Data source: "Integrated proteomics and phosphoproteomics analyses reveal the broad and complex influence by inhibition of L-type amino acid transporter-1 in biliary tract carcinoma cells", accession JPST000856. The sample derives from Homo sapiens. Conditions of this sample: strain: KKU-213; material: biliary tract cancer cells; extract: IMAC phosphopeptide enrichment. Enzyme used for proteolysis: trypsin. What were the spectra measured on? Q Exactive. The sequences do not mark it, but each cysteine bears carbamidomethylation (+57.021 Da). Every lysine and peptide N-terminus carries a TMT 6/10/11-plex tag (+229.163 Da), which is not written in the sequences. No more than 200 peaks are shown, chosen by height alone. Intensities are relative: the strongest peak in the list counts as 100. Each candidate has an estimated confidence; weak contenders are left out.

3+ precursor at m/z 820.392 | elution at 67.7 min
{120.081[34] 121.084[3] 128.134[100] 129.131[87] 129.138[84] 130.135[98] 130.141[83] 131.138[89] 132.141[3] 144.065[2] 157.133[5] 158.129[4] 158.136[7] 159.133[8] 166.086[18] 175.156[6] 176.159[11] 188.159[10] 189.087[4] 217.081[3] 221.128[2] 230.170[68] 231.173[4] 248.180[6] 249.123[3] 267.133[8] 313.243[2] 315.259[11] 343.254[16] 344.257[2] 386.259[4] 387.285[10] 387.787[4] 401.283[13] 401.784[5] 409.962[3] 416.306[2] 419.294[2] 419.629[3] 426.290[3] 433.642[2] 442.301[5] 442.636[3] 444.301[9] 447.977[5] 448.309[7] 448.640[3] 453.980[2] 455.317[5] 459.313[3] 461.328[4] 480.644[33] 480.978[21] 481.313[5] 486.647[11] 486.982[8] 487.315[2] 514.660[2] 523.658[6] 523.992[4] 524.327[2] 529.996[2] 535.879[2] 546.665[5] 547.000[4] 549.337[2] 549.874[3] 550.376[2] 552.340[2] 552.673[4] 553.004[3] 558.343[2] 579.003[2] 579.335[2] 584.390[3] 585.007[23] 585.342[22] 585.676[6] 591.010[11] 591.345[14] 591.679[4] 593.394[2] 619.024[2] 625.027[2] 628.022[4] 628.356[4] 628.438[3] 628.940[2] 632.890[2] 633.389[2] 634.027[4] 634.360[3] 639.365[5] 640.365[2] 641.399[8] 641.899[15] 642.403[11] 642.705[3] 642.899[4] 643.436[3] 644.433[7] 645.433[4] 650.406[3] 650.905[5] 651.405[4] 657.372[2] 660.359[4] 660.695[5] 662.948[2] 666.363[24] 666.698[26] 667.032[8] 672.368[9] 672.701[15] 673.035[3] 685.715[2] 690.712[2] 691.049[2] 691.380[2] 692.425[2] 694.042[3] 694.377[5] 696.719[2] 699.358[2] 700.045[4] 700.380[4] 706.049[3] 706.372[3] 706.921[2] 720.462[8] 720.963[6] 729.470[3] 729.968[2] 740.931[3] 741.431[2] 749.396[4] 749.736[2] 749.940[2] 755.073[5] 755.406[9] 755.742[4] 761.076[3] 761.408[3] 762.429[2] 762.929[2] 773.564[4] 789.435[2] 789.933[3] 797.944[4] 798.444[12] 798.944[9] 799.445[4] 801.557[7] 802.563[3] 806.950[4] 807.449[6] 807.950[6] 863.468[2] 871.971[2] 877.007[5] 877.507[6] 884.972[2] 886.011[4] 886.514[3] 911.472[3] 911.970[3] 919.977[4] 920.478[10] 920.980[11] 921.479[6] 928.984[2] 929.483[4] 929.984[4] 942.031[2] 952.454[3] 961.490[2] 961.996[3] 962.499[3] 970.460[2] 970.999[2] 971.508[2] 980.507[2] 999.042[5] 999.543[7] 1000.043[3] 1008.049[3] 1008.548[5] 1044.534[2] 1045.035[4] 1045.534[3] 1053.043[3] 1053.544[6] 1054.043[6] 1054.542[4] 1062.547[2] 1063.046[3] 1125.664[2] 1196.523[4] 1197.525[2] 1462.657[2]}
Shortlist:
  LTKPKS(+79.97)DESDEDT(+79.97)F | fair
  LTKPKSDES(+79.97)DEDT(+79.97)F | speculative
  LTKPKS(+79.97)DES(+79.97)DEDTF | speculative
Neutral mass: 2458.154 Da
Peak labels (best match):
166.086 → y1
343.254 → b1
444.301 → b2
801.557 → b3
401.283 → b3^2+
628.438 → b5^2+
249.123 → y2-H3PO4
426.290 → b2-H2O
662.948 → b6-H3PO4^2+
720.462 → b7-H3PO4^2+
886.011 → b10-H3PO4^2+
1008.049 → b12-H3PO4^2+
315.259 → a1
416.306 → a2
773.564 → a3
120.081 → immonium F
230.170 → whole tag
128.134 → reporter ion
129.131 → reporter ion
129.138 → reporter ion
130.135 → reporter ion
130.141 → reporter ion
131.138 → reporter ion
121.084 → immonium F M+1
132.141 → reporter ion M+1
231.173 → whole tag M+1
344.257 → b1 M+1
401.784 → b3^2+ M+1
628.940 → b5^2+ M+1
720.963 → b7-H3PO4^2+ M+1
802.563 → b3 M+1
886.514 → b10-H3PO4^2+ M+1
1008.548 → b12-H3PO4^2+ M+1